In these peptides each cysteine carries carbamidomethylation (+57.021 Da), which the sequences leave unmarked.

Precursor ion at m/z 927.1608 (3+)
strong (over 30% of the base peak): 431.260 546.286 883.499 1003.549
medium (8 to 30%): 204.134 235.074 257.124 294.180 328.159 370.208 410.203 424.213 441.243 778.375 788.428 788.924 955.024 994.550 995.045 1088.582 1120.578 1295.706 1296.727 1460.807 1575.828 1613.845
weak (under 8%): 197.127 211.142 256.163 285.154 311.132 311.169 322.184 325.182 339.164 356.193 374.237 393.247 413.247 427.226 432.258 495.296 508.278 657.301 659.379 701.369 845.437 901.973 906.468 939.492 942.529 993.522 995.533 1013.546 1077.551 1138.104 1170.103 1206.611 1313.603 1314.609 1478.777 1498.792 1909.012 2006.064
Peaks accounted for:
| m/z | ion |
|---|---|
| 197.13 | internal PV |
| 204.13 | y2 |
| 235.07 | internal SM[+15.9949] |
| 256.16 | b3 |
| 257.12 | internal ANA |
| 285.15 | internal NAV |
| 294.18 | internal PPV |
| 356.19 | internal ANAV |
| 370.21 | b4 |
| 374.24 | y4 |
| 393.25 | internal PPVV |
| 413.25 | a5 |
| 424.21 | b5-NH3 |
| 431.26 | y5 |
| 441.24 | b5 |
| 508.28 | internal PPVVD |
| 546.29 | y6 |
| 659.38 | y7 |
| 942.53 | y10 |
| 955.02 | y19++ |
| 994.55 | y20-H2O++ |
| 995.05 | y20-NH3++ |
| 995.53 | y11-H2O |
| 1003.55 | y20++ |
| 1013.55 | y11 |
| 1088.58 | y22-CH4SO++ |
| 1120.58 | y22++ |
| 1170.10 | y23++ |
| 1613.85 | y16 |
| 1909.01 | y19 |
| 2006.06 | y20 |
Candidate: AIANAVSM[+15.9949]PPVVDESLRAPSVLN[+0.9840]GGLGK
Chance of being right: 99%
Chemical formula: C120H203N33O40S
Calculated monoisotopic mass: 2778.4586 Da
Share of listed intensity explained: 61%
Backbone bonds with an ion: 14 of 27
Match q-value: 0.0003
Precursor neutral mass: 2778.461 Da

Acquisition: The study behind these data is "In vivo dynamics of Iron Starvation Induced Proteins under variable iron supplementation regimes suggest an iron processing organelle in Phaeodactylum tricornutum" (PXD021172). The sample was sourced from Phaeodactylum tricornutum. Sample conditions: material: cells. The proteins underwent trypsin digestion. What were the spectra measured on? Q Exactive Plus.